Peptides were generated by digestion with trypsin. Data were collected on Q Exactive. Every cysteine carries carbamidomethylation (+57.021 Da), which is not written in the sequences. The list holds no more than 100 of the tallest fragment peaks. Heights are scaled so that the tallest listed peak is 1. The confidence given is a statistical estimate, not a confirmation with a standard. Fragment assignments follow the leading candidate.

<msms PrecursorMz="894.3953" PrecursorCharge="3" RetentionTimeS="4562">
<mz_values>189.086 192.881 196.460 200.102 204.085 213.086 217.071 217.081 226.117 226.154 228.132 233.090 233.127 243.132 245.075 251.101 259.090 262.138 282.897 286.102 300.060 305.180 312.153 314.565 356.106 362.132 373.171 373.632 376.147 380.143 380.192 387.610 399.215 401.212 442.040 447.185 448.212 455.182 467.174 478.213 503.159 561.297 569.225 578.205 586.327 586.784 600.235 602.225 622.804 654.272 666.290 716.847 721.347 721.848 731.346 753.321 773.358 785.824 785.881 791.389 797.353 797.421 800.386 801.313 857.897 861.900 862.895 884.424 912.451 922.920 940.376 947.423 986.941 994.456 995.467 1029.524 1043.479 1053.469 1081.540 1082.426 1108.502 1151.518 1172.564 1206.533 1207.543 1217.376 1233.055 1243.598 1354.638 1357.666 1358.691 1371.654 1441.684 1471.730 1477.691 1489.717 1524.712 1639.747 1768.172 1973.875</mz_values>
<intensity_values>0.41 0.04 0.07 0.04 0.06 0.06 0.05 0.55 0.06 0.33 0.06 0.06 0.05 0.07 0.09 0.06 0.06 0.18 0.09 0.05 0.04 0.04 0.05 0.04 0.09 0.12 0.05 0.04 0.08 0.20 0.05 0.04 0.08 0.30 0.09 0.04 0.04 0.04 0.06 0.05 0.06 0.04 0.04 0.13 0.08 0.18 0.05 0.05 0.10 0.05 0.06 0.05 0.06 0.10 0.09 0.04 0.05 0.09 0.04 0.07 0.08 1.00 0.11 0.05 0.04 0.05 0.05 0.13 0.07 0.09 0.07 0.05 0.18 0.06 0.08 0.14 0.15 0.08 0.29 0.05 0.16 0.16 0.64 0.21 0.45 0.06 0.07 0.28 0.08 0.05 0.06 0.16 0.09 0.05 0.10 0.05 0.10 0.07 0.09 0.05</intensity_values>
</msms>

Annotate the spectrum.
401.21 → y3 +PER
586.33 → y5 +GK
797.42 → y7 +PN
399.22 → y7 2+
912.45 → y8 +D
1172.56 → y10 +PY
586.78 → y10 2+
1243.60 → y11 +A
1371.65 → y12 +Q
800.39 → y14 2+ +EV
857.90 → y15 2+ +D
986.94 → y17 2+ +EE
1043.48 → y18 2+ +I
1151.52 → y20 2+ +SE
1233.06 → y21 2+ +Y
217.08 → b2 +SE
380.14 → b3 +Y
467.17 → b4 +S
448.21 → y8-NH3 2+
1354.64 → y12-NH3
362.13 → b3-H2O
578.21 → b5-H2O
189.09 → a2
200.10 → internal-QA
213.09 → internal-DP
226.15 → internal-KP
228.13 → internal-VQ
233.09 → internal-YS-H2O
243.13 → internal-EI
245.08 → internal-ED
251.10 → internal-YS
259.09 → internal-EE
376.15 → internal-PYD
447.19 → internal-APYD
503.16 → internal-EEDE

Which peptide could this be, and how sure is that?
SEYSEIEEDEVQAPYDPNGKPER 90%

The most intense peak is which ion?
The m/z 797.421 peak is y7, meaning the last 7 residues (PNGKPER), charge 1+.

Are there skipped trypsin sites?
It has none.

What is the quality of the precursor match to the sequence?
The error is -5.1 ppm, given a calculated m/z of 894.3998.

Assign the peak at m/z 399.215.
For m/z 399.215, the assignment is y7 2+: the last 7 residues (PNGKPER), charge 2+.